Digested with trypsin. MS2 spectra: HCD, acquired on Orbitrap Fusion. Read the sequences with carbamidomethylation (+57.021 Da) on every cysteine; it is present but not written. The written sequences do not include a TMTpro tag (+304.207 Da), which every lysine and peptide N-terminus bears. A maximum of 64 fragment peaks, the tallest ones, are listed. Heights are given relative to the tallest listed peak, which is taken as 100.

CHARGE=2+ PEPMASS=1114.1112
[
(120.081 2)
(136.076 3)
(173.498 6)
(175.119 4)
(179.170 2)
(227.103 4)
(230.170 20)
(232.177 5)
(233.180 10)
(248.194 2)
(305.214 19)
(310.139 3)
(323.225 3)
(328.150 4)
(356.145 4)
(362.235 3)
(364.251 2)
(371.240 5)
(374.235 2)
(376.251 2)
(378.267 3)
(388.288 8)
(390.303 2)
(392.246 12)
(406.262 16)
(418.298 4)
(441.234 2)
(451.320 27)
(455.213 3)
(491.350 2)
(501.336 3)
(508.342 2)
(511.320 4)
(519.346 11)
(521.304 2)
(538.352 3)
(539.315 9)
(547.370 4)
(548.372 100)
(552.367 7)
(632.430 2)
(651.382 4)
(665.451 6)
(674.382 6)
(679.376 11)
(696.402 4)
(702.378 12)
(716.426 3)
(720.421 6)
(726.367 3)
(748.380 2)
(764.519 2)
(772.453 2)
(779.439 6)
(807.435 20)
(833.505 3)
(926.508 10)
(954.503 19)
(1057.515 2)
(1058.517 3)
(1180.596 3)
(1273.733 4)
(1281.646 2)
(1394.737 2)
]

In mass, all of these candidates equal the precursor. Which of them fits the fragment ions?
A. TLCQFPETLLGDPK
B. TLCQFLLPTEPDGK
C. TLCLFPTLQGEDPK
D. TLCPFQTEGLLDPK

Answer A: TLCQFPETLLGDPK. Matched ions (b and y): 13 for A, 9 for B, 5 for C and 6 for D.

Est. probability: 90%
Fragment matches: 120.081 imm. F; 227.103 internal PE; 305.214 intact tag; 310.139 internal PET-H2O; 328.150 internal PET; 378.267 a1; 406.262 b1; 441.234 internal PETL; 451.320 y1; 491.350 a2; 501.336 b2-H2O; 519.346 b2; 548.372 y2; 651.382 a3; 679.376 b3; 720.421 y4; 779.439 a4; 807.435 b4; 833.505 y5; 926.508 a5; 954.503 b5; 1180.596 b7; 1273.733 y9; 1281.646 b8; 1394.737 b9
Further peaks fit a co-eluting peptide: SFYPEEVSSMVLTK, charge 2, m/z 1113.10; its peaks: 539.315 b2; 552.367 y2; 665.451 y3; 702.378 b3; 764.519 y4; 1057.515 b6